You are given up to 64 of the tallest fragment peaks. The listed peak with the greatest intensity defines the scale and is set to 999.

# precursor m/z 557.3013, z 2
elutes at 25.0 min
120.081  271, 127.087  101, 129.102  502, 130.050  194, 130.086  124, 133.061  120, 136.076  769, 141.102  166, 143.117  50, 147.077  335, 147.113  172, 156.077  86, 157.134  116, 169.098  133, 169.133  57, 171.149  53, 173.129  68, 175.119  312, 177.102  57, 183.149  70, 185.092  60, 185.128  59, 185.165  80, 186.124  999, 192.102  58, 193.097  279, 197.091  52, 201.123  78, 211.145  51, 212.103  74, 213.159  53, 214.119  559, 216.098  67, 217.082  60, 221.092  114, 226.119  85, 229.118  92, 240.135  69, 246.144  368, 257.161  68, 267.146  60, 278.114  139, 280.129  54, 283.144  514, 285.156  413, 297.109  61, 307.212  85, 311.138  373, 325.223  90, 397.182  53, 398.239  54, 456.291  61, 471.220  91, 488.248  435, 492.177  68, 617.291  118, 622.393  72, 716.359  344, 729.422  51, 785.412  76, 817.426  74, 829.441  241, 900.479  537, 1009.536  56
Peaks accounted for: 175.12 is y1, 186.12 is a2, 197.09 is b2-NH3, 214.12 is b2, 257.16 is a3, 267.15 is b3-H2O, 285.16 is b3, 398.24 is b4, 471.22 is y4-NH3, 488.25 is y4, 617.29 is y5, 716.36 is y6, 829.44 is y7, 900.48 is y8
Call: NVAIVEPSER (very strong)
PTMs: none; Chemical formula: C47H80N14O17; Backbone bonds with an ion: 6 of 9; Source protein: Sulfide:quinone oxidoreductase, mitochondrial (Sqor, Q9R112); Taxon: Mus musculus; Precursor neutral mass: 1112.588 Da; Residues whose order the peaks leave open: N1-V2, P7-E9

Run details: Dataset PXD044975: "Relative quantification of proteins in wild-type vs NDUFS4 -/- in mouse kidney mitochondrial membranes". Sample from Mus musculus. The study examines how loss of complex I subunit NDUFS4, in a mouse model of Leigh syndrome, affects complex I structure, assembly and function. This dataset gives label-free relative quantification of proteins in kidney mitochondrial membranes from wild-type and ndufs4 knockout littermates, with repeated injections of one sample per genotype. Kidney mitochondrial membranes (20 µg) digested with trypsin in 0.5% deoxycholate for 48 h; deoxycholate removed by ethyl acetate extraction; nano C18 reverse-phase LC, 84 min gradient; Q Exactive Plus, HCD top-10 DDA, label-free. Recorded for this sample: material: kidney mitochondrial membranes; genotype: Ndufs4 knockout (-/-); health: Leigh syndrome model; time: age 4-5 weeks. Proteolysis was carried out with trypsin. Fragmentation type: HCD.